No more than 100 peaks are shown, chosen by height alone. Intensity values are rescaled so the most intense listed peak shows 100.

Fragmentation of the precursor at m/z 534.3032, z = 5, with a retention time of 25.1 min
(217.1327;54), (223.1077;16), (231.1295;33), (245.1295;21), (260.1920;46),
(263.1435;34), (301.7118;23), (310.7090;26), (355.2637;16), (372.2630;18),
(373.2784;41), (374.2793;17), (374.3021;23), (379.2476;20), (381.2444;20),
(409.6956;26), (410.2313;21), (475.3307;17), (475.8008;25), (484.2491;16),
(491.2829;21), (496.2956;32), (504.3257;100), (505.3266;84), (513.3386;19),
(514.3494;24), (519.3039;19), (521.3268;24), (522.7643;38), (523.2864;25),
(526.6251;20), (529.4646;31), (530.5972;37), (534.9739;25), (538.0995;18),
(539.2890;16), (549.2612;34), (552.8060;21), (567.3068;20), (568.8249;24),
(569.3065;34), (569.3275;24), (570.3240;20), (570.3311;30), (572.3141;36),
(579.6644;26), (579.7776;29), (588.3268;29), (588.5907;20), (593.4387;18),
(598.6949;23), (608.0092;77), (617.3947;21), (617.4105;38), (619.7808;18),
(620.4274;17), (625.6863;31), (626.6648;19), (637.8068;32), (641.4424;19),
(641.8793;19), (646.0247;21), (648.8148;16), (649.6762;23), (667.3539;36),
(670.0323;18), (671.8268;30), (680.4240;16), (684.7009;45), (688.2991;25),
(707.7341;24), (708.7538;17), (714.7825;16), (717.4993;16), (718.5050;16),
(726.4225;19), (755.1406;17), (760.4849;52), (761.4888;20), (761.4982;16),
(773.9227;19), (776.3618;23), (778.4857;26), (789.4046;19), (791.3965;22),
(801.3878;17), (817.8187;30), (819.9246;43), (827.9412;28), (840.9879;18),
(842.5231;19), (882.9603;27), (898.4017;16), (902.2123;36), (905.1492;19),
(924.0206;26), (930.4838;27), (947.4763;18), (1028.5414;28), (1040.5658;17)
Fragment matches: 260.1920 = y2 +IK, 373.2784 = y3 +L, 504.3257 = y4 +M, 617.4105 = y5 +I, 513.3386 = b5, 641.4424 = b6 +K, 778.4857 = b7 +H, 568.8249 = b10²⁺ +PNF, 608.0092 = b16³⁺, 646.0247 = b17³⁺ +N, 760.4849 = b7-H2O, 381.2444 = b7-NH3²⁺, 374.2793 = y3 13C, 569.3275 = b10²⁺ 13C, 761.4888 = b7-H2O 13C
Best candidate: SAKIIKHPNFNSRTLNNDIMLIK
Estimated probability: 99%
Close rivals: none found
Mods: none; Monoisotopic mass: 2666.4690 Da; Bond coverage: 10 of 22; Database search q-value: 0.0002; Order not fixed by the main ion series: S1-I5, P8-F10, N11-N16, I22-K23

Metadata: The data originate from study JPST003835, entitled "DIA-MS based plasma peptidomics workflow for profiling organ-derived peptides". The sample derives from Mus musculus. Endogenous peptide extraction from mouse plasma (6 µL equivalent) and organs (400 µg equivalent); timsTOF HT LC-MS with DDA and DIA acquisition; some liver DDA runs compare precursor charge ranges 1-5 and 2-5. Conditions of this sample: material: pancreas; extract: endogenous peptide extract. The peptides were analyzed without enzymatic digestion. The mass spectrometer was timsTOF HT.